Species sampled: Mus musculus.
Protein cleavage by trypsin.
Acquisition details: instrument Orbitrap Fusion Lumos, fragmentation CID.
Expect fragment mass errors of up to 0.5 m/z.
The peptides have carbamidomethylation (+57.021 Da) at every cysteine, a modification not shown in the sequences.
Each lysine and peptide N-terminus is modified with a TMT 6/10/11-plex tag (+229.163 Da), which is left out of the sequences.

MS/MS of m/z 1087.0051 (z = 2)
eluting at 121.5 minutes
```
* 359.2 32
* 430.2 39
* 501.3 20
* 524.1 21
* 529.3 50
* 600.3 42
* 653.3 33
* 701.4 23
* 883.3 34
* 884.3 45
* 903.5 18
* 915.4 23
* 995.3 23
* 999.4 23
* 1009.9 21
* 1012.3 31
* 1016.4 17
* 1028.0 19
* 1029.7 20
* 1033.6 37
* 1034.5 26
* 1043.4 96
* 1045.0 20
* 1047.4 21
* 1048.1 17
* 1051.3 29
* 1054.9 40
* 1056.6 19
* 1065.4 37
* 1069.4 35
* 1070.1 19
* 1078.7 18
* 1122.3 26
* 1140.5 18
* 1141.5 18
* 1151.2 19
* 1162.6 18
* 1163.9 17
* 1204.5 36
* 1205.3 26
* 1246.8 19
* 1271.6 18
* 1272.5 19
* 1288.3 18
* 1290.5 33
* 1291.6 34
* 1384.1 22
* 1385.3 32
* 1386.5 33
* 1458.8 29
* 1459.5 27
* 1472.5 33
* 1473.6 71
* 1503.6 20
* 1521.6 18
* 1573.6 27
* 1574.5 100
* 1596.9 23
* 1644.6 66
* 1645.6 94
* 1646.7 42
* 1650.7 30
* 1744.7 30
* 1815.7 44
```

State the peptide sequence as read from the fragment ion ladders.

The neutral mass calculated from the precursor m/z 1087.0051 and charge 2+ is 2171.996 Da.

y ions in order from the C-terminus, measured from water plus a proton (19.018):
y ion 524.1: +505.1 = residues left unassigned
y ion 653.3: +129.2 = E
y ion 883.3: +230.0 = possibly D + D, or E + T, or M + V
y ion 1012.3: +129.0 = E
y ion 1140.5: +128.2 = Q
y ion 1271.6: +131.1 = M
y ion 1385.3: +113.7 = N
y ion 1472.5: +87.2 = S
y ion 1573.6: +101.1 = T
y ion 1644.6: +71.0 = A
Taking the last y ion from MH+ leaves 528.4 = possibly L/I + W, after taking off the terminal +229.16

For the b series, read from the N-terminus and start from a proton (1.007):
b1 359.2: +358.2 = E with the terminal +229.16
b2 430.2: +71.0 = A
b3 529.3: +99.1 = V
b4 600.3: +71.0 = A
b5 701.4: +101.1 = T
b ion 1033.6: +332.2 = residues left unassigned
b ion 1290.5: +256.9 = possibly A + W, or C(+57.02) + P, or E + Q, or R + T

So far the sequence reads EAVATSNMQE[230.0 Da]E[505.1 Da], with masses in place of the unread parts.

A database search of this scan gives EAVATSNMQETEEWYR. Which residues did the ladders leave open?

TE accounts for the 230.0 gap (calc. 230.090).
WYR accounts for the 505.1 gap (calc. 505.244).
Peptide mass: 2172.000 Da (calculated).

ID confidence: 99%
Annotation:
b(1): 359.2
b(2): 430.2
a(3): 501.3
y(3): 524.1
b(3): 529.3
b(4): 600.3
y(4): 653.3
b(5): 701.4
y(6): 883.3
b(7)-18: 884.3
y(7)-17: 995.3
y(7): 1012.3
b(8)-17: 1016.4
b(8): 1033.6
b(8) M+1: 1034.5
y(8)-18: 1122.3
y(8): 1140.5
y(9): 1271.6
b(10)-18: 1272.5
b(10): 1290.5
y(10): 1385.3
y(11): 1472.5
b(12)-17: 1503.6
y(12): 1573.6
y(13): 1644.6